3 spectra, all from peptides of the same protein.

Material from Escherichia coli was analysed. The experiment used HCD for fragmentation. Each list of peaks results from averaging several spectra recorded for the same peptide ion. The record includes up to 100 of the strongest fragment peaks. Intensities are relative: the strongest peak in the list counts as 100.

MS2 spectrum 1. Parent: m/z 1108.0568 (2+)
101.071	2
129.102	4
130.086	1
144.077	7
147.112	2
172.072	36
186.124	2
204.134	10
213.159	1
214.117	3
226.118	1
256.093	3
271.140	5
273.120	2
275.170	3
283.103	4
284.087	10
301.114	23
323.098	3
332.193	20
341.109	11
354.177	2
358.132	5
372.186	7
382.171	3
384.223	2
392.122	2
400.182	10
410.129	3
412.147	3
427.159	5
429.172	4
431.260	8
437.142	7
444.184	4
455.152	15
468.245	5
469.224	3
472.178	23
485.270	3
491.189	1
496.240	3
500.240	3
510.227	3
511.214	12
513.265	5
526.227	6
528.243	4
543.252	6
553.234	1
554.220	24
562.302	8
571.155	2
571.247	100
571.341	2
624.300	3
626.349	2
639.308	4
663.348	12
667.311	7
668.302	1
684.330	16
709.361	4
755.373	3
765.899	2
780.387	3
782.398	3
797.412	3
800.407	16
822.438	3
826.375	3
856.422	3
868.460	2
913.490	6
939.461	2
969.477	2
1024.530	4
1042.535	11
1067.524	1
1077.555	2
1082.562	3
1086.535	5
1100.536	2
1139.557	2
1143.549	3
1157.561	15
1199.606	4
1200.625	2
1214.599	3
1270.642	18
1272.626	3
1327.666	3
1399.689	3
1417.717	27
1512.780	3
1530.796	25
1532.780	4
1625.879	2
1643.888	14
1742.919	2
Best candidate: QE[Carboxy]GNVILFIDELHTMVGAGK
Probability: 95%
Peak identities: 147.112 y1; 204.134 y2; 275.170 y3; 332.193 y4; 431.260 y5; 562.302 y6; 663.348 y7; 800.407 y8; 913.490 y9; 1042.535 y10; 1157.561 y11; 1270.642 y12; 1417.717 y13; 709.361 y13^2; 1530.796 y14; 765.899 y14^2; 1643.888 y15; 822.438 y15^2; 129.102 y1-18; 130.086 y1-17; 186.124 y2-18; 782.398 y8-18; 1024.530 y10-18; 1139.557 y11-18; 1399.689 y13-18; 1512.780 y14-18; 1625.879 y15-18; 284.087 b2-18; 341.109 b3-18; 455.152 b4-18; 554.220 b5-18; 780.387 b7-18; 101.071 a1; 144.077 int(GN-28); 172.072 int(GN); 213.159 int(VI); 214.117 int(NV); 271.140 int(GNV); 384.223 int(GNVI); 469.224 int(HTMV)

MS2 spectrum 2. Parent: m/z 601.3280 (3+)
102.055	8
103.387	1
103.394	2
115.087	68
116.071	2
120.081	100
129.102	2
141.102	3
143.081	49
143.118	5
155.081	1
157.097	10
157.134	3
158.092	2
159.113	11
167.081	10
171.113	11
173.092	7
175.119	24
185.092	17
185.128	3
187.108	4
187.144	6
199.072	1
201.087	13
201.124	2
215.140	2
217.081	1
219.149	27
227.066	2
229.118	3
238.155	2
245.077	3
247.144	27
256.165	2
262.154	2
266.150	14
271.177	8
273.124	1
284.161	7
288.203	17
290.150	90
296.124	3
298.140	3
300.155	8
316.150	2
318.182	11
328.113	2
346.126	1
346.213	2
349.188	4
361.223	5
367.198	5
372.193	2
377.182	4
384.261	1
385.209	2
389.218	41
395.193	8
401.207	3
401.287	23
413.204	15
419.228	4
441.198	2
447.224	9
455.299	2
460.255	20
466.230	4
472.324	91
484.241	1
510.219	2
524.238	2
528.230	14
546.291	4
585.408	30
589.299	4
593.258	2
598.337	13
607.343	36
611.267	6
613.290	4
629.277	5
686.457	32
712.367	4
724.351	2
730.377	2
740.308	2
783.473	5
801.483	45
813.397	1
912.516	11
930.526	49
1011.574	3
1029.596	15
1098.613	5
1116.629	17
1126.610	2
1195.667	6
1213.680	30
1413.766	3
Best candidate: [Carbamyl]-VFVAEPSVEDTIAILR
Probability: 99%
Peak identities: 175.119 y1; 288.203 y2; 401.287 y3; 472.324 y4; 585.408 y5; 686.457 y6; 801.483 y7; 930.526 y8; 1029.596 y9; 1116.629 y10; 1213.680 y11; 607.343 y11^2; 1413.766 y13; 143.081 b1; 290.150 b2; 389.218 b3; 460.255 b4; 589.299 b5; 158.092 y1-17; 271.177 y2-17; 384.261 y3-17; 455.299 y4-17; 783.473 y7-18; 912.516 y8-18; 1098.613 y10-18; 1195.667 y11-18; 598.337 y11-18^2; 115.087 a1; 262.154 a2; 361.223 a3; 143.118 int(VA-28); 157.097 int(PS-28); 157.134 int(IA-28); 159.113 int(SV-28); 167.081 int(PS-18); 171.113 int(VA); 173.092 int(AE-28); 185.092 int(PS); 185.128 int(IA); 187.108 int(SV); 187.144 int(TI-28); 199.072 int(DT-18); 201.087 int(AE); 201.124 int(VE-28); 215.140 int(TI); 217.081 int(DT); 219.149 int(FV-28); 227.066 int(ED-18); 229.118 int(VE); 245.077 int(ED); 247.144 int(FV); 266.150 int(PSV-18); 284.161 int(PSV); 298.140 int(AEP); 300.155 int(VAE); 316.150 int(SVE); 318.182 int(FVA); 328.113 int(EDT-18); 346.126 int(EDT); 401.207 int(DTIA); 413.204 int(EPSV); 447.224 int(FVAE); 528.230 int(PSVED); 629.277 int(PSVEDT); 102.055 immonium E; 120.081 immonium F

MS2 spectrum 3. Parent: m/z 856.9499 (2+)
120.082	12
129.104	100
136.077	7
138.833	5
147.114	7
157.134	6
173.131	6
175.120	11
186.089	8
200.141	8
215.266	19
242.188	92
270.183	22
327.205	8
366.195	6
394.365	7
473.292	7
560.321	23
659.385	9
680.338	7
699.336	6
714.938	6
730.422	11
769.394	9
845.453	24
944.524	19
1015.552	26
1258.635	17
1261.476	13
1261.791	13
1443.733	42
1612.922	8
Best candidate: [Carbamidomethyl]-VIGQNEAVDAVSNAIR
Probability: 99%
Peak identities: 175.120 y1; 473.292 y4; 560.321 y5; 659.385 y6; 730.422 y7; 845.453 y8; 944.524 y9; 1015.552 y10; 1258.635 y12; 1443.733 y14; 270.183 b2; 327.205 b3; 769.394 b7; 680.338 b6-18; 129.104 a1; 242.188 a2; 186.089 int(GQ)

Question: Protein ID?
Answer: Chaperone protein ClpB (clpB, P63284).

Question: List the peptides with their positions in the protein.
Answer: QEGNVILFIDELHTMVGAGK (269-288), VFVAEPSVEDTIAILR (336-351), VIGQNEAVDAVSNAIR (570-585).

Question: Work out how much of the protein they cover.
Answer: 52 of 857 amino acid residues (6%).